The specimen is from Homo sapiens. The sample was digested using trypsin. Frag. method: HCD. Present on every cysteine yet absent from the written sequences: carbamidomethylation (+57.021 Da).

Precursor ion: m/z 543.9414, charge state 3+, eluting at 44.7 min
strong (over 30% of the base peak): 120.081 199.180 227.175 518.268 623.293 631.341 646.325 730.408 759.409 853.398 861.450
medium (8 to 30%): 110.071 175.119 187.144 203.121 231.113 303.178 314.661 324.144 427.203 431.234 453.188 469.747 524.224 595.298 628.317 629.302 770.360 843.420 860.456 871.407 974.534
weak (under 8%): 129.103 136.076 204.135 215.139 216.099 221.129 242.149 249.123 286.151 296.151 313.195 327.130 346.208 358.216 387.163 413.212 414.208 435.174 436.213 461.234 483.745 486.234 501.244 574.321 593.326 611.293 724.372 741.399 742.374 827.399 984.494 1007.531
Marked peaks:
* 110.071 = H immonium
* 120.081 = F immonium
* 175.119 = y1
* 187.144 = internal TL-CO
* 215.139 = internal TL
* 216.099 = internal QS
* 221.129 = internal FT-CO
* 231.113 = internal FT-H2O
* 242.149 = internal LQ
* 249.123 = internal FT
* 286.151 = y2-NH3
* 296.151 = a2
* 303.178 = y2
* 314.661 = y5-H2O++
* 324.144 = b2
* 387.163 = internal WEA
* 414.208 = y3-NH3
* 427.203 = b7-H2O++
* 431.234 = y3
* 435.174 = b3-H2O
* 436.213 = b7++
* 453.188 = b3
* 483.745 = b8-H2O++
* 486.234 = internal WEAV
* 501.244 = y4-NH3
* 518.268 = y4
* 524.224 = b4
* 595.298 = a5
* 623.293 = b5
* 628.317 = y5-H2O
* 629.302 = y5-NH3
* 646.325 = y5
* 741.399 = y6-H2O
* 759.409 = y6
* 770.360 = b6
* 853.398 = b7-H2O
* 860.456 = y7
* 871.407 = b7
* 984.494 = b8
* 1007.531 = y8
Likeliest peptide: HWEAVFTLQSQQR
Match confidence: 99%
Other contenders: -
Mods: none
Formula: C73H108N22O21
Monoisotopic mass: 1628.8059 Da
Precursor mass error: -2.2 ppm
Explained intensity: 70%
From protein: E1A-binding protein p400 (EP400, Q96L91)
Organism: Homo sapiens
Residues the ladder does not order: H1-W2